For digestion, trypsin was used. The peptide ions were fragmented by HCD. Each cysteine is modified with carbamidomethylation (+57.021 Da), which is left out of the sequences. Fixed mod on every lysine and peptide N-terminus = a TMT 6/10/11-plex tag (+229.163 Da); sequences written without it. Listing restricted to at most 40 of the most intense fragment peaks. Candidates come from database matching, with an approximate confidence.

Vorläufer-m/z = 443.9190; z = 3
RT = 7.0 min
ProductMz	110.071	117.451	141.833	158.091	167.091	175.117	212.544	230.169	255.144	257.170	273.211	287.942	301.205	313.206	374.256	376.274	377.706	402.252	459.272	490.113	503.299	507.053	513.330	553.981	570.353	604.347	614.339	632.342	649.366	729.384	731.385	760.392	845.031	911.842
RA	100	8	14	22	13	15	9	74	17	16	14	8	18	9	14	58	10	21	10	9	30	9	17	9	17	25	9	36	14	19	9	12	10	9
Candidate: ATTEQGHK (99%)
Modified residues: only the fixed ones | Precursor mass error: -7.7 ppm | Share of listed intensity explained: 66% | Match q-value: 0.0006 | Order not shown by the fragments: none
Fragment ions:
- 110.071: immonium H
- 230.169: whole tag
- 257.170: y2²⁺
- 273.211: a1
- 301.205: b1
- 374.256: a2
- 376.274: y1
- 402.252: b2
- 503.299: b3
- 513.330: y2
- 570.353: y3
- 604.347: a4
- 632.342: b4
- 760.392: b5